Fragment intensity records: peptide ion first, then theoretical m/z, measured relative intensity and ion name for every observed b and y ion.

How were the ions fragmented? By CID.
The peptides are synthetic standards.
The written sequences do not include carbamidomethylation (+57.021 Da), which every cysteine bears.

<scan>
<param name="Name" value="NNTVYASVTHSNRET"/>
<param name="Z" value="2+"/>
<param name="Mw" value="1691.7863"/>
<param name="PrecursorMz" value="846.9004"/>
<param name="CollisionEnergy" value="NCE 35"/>
<MZ>229.093 249.108 330.141 405.209 422.699 429.209 472.233 515.749 519.252 544.262 551.268 592.273 606.284 632.799 663.310 682.334 722.850 732.857 743.343 750.342 787.371 789.879 844.391 849.410 943.459 950.458 1030.491 1087.517 1101.528 1174.549 1264.592 1288.592 1363.660 1444.693 1464.708 1578.751</MZ>
<I>0.01 0.01 0.05 0.03 0.01 0.05 0.01 0.02 0.11 0.02 0.02 0.04 0.45 0.15 0.04 0.15 0.18 0.32 0.55 0.02 0.61 0.11 0.01 0.01 0.26 0.04 0.70 0.13 0.64 0.08 1.00 0.03 0.17 0.01 0.05 0.01</I>
<annotation>"b2" "y2" "b3" "y3" "y7^2" "b4" "y8^2" "y9^2" "y4" "b10^2" "y10^2" "b5" "y5" "y11^2" "b6" "y12^2" "b13^2" "y13^2" "y6" "b7" "b14^2" "y14^2" "y7" "b8" "y8" "b9" "y9" "b10" "y10" "b11" "y11" "b12" "y12" "b13" "y13" "y14"</annotation>
</scan>

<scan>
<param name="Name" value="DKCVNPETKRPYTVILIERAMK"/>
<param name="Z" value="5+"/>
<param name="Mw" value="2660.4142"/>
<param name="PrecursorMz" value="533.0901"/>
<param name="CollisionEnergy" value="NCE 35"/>
<MZ>169.102 175.099 212.116 244.129 252.118 253.149 278.153 287.506 309.139 317.671 325.200 349.190 357.666 358.175 358.223 374.213 404.160 410.208 422.187 430.755 442.559 446.260 478.611 487.297 496.914 503.228 505.292 536.758 536.831 563.619 573.343 587.355 601.314 607.026 617.271 634.334 639.008 650.040 663.335 668.886 676.703 714.324 717.413 719.717 720.405 744.867 747.418 753.428 771.751 795.391 795.430 795.463 806.771 839.110 843.367 844.925 849.470 859.511 860.502 901.467 910.035 944.414 958.009 973.586 974.556 1014.551 1072.509 1072.655 1080.104 1129.638 1173.702 1192.641</MZ>
<I>0.01 0.01 0.03 0.09 0.01 0.04 0.06 0.01 0.09 0.03 0.02 0.06 0.05 0.06 0.06 0.11 0.16 0.04 0.06 0.21 0.03 0.04 0.10 0.26 0.13 0.49 0.23 0.07 0.07 0.12 0.28 0.24 1.00 0.79 0.37 0.69 0.25 0.23 0.07 0.17 0.44 0.23 0.13 0.01 0.39 0.03 0.18 0.05 0.10 0.21 0.21 0.21 0.10 0.04 0.09 0.13 0.02 0.02 0.13 0.13 0.02 0.01 0.03 0.02 0.02 0.01 0.02 0.02 0.01 0.01 0.01 0.01</I>
<annotation>"y4^3" "y3^2" "y5^3" "b2" "b4^2" "y4^2" "y2" "y7^3" "b5^2" "y5^2" "y8^3" "y3" "b6^2" "b9^3" "y9^3" "y6^2" "b3" "b10^3" "b7^2" "y7^2" "b11^3" "y11^3" "y12^3" "y8^2" "b12^3" "b4" "y4" "b9^2" "y9^2" "b14^3" "y14^3" "y10^2" "b15^3" "y15^3" "b5" "y5" "b16^3" "y16^3" "b11^2" "y11^2" "b17^3" "b6" "y12^2" "b18^3" "y18^3" "b12^2" "y6" "y19^3" "b19^3" "b13^2" "b20^3" "y13^2" "y20^3" "b21^3" "b7" "b14^2" "y21^3" "y14^2" "y7" "b15^2" "y15^2" "b8" "b16^2" "y8" "y16^2" "b17^2" "b9" "y9" "y18^2" "y19^2" "y10" "b20^2"</annotation>
</scan>

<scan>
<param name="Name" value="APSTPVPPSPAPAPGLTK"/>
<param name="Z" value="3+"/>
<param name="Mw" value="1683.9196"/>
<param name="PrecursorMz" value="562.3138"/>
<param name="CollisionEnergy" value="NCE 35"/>
<MZ>169.097 181.126 248.160 256.129 258.163 342.208 357.177 361.245 377.727 426.253 454.230 469.769 515.319 518.295 553.298 566.822 586.356 616.356 650.351 683.409 715.406 747.404 754.446 807.448 834.436 851.499 931.488 938.531 1002.525 1035.583 1099.578 1170.615</MZ>
<I>0.03 0.01 0.01 0.01 0.03 0.76 0.08 0.01 0.02 0.57 0.05 0.02 0.12 0.12 0.78 0.02 0.05 0.03 0.02 1.00 0.02 0.02 0.10 0.01 0.19 0.08 0.01 0.02 0.12 0.01 0.01 0.01</I>
<annotation>"b2" "y3^2" "y2" "b3" "y5^2" "y7^2" "b4" "y3" "y8^2" "y9^2" "b5" "y10^2" "y5" "y11^2" "b6" "y12^2" "y6" "y13^2" "b7" "y7" "y15^2" "b8" "y8" "y17^2" "b9" "y9" "b10" "y10" "b11" "y11" "b12" "b13"</annotation>
</scan>

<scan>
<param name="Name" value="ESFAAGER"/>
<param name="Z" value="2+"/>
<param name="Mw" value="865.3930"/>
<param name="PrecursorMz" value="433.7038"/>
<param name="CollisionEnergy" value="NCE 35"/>
<MZ>175.119 216.614 217.082 252.132 304.162 325.666 361.183 364.150 432.220 435.187 503.257 506.225 563.246 650.326 692.289 737.358</MZ>
<I>0.13 0.01 0.02 0.01 0.08 0.01 1.00 0.02 0.01 0.01 0.19 0.03 0.01 0.07 0.01 0.01</I>
<annotation>"y1" "y4^2" "b2" "y5^2" "y2" "y6^2" "y3" "b3" "y4" "b4" "y5" "b5" "b6" "y6" "b7" "y7"</annotation>
</scan>

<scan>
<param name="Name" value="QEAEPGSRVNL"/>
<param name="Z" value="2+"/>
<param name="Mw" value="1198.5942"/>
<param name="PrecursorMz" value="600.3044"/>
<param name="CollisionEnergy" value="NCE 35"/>
<MZ>246.145 258.108 323.188 329.146 345.213 371.714 436.235 458.188 471.754 477.736 501.314 534.757 536.275 555.241 588.346 612.262 645.368 699.294 742.421 855.396 871.463 942.500 954.464 1068.507 1071.543</MZ>
<I>0.04 0.04 0.01 0.04 0.01 0.30 0.01 0.19 0.01 0.01 0.03 0.08 0.02 0.01 0.01 0.02 0.03 0.01 1.00 0.01 0.05 0.09 0.04 0.01 0.01</I>
<annotation>"y2" "b2" "y6^2" "b3" "y3" "y7^2" "y8^2" "b4" "y9^2" "b9^2" "y4" "b10^2" "y10^2" "b5" "y5" "b6" "y6" "b7" "y7" "b8" "y8" "y9" "b9" "b10" "y10"</annotation>
</scan>